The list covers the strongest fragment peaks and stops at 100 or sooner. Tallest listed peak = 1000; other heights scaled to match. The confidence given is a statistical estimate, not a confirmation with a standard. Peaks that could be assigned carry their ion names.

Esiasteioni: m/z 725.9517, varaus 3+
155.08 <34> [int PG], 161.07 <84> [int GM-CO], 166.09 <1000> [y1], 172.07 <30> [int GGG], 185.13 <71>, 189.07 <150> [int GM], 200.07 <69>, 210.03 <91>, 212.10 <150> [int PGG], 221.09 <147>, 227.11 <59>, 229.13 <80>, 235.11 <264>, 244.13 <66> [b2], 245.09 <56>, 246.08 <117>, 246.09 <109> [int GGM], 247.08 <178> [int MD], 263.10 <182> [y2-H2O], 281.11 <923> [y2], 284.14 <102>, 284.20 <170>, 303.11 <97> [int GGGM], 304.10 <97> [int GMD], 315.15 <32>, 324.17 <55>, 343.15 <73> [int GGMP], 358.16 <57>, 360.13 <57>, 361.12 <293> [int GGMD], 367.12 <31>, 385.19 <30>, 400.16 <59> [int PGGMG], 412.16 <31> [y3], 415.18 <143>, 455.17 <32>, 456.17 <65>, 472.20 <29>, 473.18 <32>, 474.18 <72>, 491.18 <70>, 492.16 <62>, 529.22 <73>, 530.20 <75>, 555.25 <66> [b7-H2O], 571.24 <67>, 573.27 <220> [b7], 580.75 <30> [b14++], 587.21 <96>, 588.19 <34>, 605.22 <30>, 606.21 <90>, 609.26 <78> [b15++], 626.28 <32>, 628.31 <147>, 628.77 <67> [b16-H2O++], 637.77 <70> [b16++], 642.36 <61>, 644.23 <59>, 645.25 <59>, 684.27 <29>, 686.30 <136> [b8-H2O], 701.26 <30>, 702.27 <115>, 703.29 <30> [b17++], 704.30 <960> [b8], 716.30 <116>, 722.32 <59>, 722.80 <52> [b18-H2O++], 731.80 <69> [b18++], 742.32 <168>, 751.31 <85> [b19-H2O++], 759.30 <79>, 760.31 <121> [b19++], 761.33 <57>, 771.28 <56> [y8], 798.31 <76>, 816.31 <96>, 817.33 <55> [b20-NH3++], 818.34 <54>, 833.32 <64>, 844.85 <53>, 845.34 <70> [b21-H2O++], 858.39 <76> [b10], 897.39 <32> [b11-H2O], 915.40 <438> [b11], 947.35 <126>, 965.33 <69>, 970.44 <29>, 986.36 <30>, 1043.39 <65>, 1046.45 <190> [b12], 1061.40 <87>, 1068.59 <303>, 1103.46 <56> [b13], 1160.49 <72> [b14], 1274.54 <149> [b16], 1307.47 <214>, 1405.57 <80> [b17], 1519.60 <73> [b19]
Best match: KDSAGGGMPGGMGGGGMGGMGGMDF
ID confidence: 0.99
Also possible: none
Modified residues: none; Formula: C85H134N26O31S5; Theoretical neutral mass: 2174.8312 Da; Bond coverage: 16 of 24; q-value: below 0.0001; Neutral mass: 2174.833 Da

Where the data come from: Peptides were generated by digestion with trypsin. Instrument: Q Exactive.